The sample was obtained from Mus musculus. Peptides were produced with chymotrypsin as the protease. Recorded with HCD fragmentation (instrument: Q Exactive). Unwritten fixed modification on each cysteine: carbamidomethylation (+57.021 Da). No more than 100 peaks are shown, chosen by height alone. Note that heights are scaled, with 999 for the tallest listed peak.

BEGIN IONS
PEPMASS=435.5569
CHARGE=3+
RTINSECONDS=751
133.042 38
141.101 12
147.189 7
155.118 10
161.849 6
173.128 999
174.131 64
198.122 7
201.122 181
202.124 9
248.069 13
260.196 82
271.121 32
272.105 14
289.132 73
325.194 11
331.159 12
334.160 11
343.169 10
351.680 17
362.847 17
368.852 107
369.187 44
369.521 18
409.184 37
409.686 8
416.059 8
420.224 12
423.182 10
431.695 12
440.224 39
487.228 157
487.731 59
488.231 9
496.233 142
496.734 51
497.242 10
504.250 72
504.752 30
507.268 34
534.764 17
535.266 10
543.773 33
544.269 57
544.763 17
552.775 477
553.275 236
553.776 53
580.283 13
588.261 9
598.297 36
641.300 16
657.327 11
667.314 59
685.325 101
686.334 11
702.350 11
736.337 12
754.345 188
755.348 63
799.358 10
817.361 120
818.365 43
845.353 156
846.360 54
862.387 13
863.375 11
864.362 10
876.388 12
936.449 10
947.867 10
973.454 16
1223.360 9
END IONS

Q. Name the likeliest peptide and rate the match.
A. TVPARDGTSCKL
Est. probability: 99%
Other candidates: nothing close

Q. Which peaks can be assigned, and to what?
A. 133.042 is immonium C(cam) | 173.128 is a2 | 174.131 is a2 isotope | 201.122 is b2 | 202.124 is b2 isotope | 248.069 is SC internal | 260.196 is y2 | 289.132 is CK internal | 343.169 is ARD internal | 368.852 is y10^3+ | 369.187 is y10^3+ isotope | 369.521 is y10^3+ 2nd isotope | 420.224 is y3 | 440.224 is PARD internal | 497.242 is PARDG internal | 504.250 is y9^2+ | 504.752 is y9^2+ isotope | 543.773 is y10-18^2+ | 544.269 is y10-17^2+ | 552.775 is y10^2+ | 553.275 is y10^2+ isotope | 553.776 is y10^2+ 2nd isotope | 936.449 is y8